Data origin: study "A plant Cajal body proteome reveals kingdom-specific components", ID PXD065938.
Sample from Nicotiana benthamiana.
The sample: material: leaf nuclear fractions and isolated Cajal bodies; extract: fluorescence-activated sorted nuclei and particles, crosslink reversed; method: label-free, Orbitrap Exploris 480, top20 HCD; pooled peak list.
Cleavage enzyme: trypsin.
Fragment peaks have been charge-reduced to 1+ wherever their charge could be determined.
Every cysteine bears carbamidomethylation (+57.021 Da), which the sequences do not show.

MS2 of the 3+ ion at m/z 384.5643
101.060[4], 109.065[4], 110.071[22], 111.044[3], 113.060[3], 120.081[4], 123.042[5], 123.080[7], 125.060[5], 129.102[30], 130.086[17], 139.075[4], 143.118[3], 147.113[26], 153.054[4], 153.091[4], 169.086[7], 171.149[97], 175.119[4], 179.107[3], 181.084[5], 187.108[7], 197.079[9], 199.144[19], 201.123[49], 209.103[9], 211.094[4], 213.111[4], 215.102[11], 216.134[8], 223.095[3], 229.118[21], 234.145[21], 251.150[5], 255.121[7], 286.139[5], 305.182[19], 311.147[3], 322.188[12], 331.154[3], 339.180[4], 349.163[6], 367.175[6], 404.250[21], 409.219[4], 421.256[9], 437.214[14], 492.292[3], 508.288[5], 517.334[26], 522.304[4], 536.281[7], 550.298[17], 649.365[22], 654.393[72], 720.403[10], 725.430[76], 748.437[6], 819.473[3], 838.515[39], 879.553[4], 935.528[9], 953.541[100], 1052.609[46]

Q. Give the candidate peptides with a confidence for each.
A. VVDLAHLVASK, probability 0.99

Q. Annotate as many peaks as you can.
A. 109.065 = y2-17^2; 110.071 = Imm-H; 129.102 = y1-18; 130.086 = y1-17; 147.113 = y1; 171.149 = a2; 187.108 = int(VD-28); 199.144 = b2; 201.123 = int(DL-28); 209.103 = int(AH); 215.102 = int(VD); 216.134 = y2-18; 229.118 = int(DL); 234.145 = y2; 251.150 = int(HL); 305.182 = y3; 322.188 = int(LAH); 404.250 = y4; 421.256 = int(AHLV); 437.214 = int(DLAH); 517.334 = y5; 654.393 = y6; 725.430 = y7; 748.437 = b7; 838.515 = y8; 935.528 = y9-18; 953.541 = y9; 1052.609 = y10

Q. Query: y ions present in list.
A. y1, y2, y3, y4, y5, y6, y7, y8, y9 and y10.